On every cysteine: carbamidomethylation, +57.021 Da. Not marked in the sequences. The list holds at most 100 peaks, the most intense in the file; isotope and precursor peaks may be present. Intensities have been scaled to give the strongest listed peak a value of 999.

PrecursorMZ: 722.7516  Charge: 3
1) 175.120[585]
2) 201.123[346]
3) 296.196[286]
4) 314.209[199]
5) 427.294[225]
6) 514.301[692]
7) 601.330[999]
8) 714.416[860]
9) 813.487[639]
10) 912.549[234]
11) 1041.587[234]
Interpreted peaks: 175.120 = y1 | 514.301 = y4 | 601.330 = y5 | 714.416 = y6 | 813.487 = y7 | 912.549 = y8 | 1041.587 = y9 | 201.123 = b2 | 314.209 = b3 | 427.294 = b4 | 296.196 = b3-H2O
Call: VTLLLDQTQLEVVLSPIER
Estimated probability: 99%
Modifications: none; Molecular formula: C97H168N24O31; Precursor error: +1.0 ppm; Intensity explained: 100%; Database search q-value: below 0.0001; Measured neutral mass: 2165.233 Da; Order not shown by the fragments: V1-T2, L5-L10, P16-E18

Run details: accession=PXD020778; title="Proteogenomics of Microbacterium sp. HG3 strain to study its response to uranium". This sample is of Microbacterium sp. origin. Digestion: trypsin. MS/MS acquired on Q Exactive HF.